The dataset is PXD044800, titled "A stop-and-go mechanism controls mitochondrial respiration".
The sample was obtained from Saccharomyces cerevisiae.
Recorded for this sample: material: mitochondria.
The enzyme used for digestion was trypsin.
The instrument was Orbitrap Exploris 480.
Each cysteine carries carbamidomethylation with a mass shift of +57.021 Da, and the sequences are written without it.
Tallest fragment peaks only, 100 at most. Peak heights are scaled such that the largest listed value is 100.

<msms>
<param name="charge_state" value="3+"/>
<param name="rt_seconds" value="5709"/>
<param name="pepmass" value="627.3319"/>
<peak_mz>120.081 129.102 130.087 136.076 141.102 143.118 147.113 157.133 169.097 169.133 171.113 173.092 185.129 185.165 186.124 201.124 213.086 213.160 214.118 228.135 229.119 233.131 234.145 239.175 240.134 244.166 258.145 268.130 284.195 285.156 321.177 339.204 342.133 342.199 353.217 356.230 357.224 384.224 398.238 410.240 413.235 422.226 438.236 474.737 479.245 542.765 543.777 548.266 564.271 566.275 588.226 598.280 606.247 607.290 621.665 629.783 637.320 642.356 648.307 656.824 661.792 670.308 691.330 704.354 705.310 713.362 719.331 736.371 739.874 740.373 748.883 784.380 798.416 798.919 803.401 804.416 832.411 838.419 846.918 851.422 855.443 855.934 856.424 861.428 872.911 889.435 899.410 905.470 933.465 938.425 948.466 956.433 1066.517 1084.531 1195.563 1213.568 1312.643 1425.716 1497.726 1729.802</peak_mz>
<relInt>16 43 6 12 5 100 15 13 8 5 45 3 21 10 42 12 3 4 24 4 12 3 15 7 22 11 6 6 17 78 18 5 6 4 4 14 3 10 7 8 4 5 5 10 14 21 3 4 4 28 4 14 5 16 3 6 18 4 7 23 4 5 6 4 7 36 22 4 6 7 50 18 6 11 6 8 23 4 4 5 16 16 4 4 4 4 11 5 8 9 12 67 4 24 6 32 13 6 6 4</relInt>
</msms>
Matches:
  GLNVALVEKGDFASGTSSK 99%
Formula: C81H134N22O29
Calculated mass: 1878.9687 Da
Error: +2.7 ppm
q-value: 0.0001
Protein's organism: Saccharomyces cerevisiae
Precursor neutral mass: 1878.974 Da
Fragment assignments:
  147.113 y1
  234.145 y2
  321.177 y3
  422.226 y4
  479.245 y5
  566.275 y6
  637.320 y7
  784.380 y8
  899.410 y9
  956.433 y10
  1084.531 y11
  542.765 y11++
  1213.568 y12
  607.290 y12++
  1312.643 y13
  656.824 y13++
  1425.716 y14
  713.362 y14++
  748.883 y15++
  798.416 y16++
  855.443 y17++
  171.113 b2
  285.156 b3
  384.224 b4
  129.102 y1-H2O
  130.087 y1-NH3
  548.266 y6-H2O
  938.425 y10-H2O
  1066.517 y11-H2O
  1195.563 y12-H2O
  598.280 y12-H2O++
  648.307 y13-NH3++
  704.354 y14-H2O++
  739.874 y15-H2O++
  740.373 y15-NH3++
  846.918 y17-NH3++
  268.130 b3-NH3
  438.236 b5-NH3
  143.118 a2
  356.230 a4
  157.133 AL-CO internal
  185.129 AL internal
  185.165 LV-CO internal
  186.124 KG internal
  201.124 VE-CO internal
  213.160 LV internal
  214.118 NV internal
  228.135 LN internal
  229.119 VE internal
  240.134 EK-H2O internal
  258.145 EK internal
  284.195 VAL internal
  398.238 LNVA internal
  120.081 Imm-F
  798.919 y16++ M+1